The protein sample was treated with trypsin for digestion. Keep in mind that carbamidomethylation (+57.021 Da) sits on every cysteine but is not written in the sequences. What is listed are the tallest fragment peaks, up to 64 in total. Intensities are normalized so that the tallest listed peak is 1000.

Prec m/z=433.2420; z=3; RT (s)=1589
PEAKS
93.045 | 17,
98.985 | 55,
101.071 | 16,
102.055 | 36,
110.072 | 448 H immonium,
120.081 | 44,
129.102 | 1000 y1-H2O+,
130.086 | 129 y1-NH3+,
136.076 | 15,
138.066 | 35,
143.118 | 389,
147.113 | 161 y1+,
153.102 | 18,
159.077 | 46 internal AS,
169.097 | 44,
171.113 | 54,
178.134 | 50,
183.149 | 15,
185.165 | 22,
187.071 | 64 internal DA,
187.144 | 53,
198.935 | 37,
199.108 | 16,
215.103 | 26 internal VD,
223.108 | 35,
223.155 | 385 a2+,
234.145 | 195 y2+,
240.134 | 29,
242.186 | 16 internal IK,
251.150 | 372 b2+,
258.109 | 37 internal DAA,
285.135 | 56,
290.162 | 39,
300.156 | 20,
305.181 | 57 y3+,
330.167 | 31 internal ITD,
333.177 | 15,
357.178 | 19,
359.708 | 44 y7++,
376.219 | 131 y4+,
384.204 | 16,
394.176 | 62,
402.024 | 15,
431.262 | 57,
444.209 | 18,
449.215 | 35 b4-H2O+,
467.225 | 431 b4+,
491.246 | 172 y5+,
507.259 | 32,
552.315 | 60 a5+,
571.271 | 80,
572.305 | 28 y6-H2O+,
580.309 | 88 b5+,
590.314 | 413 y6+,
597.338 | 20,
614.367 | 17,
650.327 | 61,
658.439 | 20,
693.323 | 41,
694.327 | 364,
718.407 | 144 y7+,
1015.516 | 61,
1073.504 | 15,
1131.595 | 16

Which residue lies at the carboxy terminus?
Lysine, i.e. K.

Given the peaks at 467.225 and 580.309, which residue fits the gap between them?
The match is leucine or isoleucine (L/I): gap 113.084, residue mass 113.084.

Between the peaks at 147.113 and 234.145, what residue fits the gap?
gap=87.032; residue=serine (S); residue mass=87.032

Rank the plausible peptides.
- HITDIKVDAASK - very strong, 99%
Probably mixed in: GIGEICSK, charge 2, m/z 432.22; its peaks: b2+ (171.113); b4+ (357.178); y3+ (394.176); y4+ (507.259); y6+ (693.323)